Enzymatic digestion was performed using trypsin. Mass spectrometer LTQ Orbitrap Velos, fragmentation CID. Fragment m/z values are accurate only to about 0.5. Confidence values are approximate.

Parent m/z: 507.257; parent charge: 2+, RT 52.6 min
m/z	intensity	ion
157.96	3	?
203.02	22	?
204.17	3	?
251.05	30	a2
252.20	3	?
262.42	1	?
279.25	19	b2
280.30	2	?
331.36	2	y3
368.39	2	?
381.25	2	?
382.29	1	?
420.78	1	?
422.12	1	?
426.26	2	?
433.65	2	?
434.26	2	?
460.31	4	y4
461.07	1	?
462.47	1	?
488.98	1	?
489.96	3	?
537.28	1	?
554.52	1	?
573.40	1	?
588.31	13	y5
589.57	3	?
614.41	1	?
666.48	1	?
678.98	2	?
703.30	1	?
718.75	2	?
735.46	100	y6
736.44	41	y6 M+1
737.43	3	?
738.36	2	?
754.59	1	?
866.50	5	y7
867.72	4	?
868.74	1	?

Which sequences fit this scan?
M(ox)MFKEALK (confidence 0.95)

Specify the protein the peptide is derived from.
Leucine--tRNA ligase, cytoplasmic (LARS1, Q9P2J5), residues 815 to 822.